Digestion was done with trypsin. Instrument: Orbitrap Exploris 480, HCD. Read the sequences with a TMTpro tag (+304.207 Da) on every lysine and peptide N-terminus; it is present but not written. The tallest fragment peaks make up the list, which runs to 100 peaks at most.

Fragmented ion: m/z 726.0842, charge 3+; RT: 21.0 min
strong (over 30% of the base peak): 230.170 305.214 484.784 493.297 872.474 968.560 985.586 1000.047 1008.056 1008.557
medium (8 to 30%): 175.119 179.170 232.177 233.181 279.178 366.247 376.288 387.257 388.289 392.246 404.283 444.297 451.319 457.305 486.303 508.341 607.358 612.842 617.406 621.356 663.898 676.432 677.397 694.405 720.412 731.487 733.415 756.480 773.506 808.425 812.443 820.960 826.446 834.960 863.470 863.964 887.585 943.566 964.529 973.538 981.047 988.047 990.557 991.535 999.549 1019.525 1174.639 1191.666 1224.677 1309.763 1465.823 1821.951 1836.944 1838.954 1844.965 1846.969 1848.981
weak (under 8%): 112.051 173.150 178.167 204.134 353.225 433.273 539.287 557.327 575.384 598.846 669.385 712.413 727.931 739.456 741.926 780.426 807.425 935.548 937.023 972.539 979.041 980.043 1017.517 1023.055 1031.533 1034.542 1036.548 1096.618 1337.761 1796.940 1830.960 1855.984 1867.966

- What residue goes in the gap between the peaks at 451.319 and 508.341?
  That is a gap of 57.022, so it matches glycine (G) (residue mass 57.021).

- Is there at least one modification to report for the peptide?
  Nope.

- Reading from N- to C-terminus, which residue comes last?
  It is lysine (K).

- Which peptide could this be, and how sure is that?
  VGRRPDQQLQGEGK
Confidence: 99%
Alternatives: none close

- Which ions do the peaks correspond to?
  305.214 [intact tag], 376.288 [a1], 387.257 [b4(2+)], 404.283 [b1], 451.319 [y1], 484.784 [b6-NH3(2+)], 493.297 [b6(2+)], 508.341 [y2], 557.327 [b7(2+)], 612.842 [b8-NH3(2+)], 617.406 [b3], 621.356 [b8(2+)], 669.385 [b9-NH3(2+)], 694.405 [y4], 720.412 [precursor-NH3(3+)], 733.415 [b10-NH3(2+)], 741.926 [b10(2+)], 756.480 [b4-NH3], 773.506 [b4], 780.426 [y11(2+)], 826.446 [b12-NH3(2+)], 834.960 [b12(2+)], 863.470 [b13(2+)], 863.964 [b13(2+) iso1], 935.548 [y6], 968.560 [b6-NH3], 985.586 [b6], 1096.618 [b7-NH3], 1174.639 [y8-NH3], 1191.666 [y8], 1224.677 [b8-NH3], 1337.761 [b9-NH3], 1465.823 [b10-NH3]

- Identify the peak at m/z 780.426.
  m/z 780.426 represents y11(2+), namely the last 11 residues (RPDQQLQGEGK), charge 2+.

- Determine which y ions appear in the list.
  y1, y2, y4, y6, y8 and y11.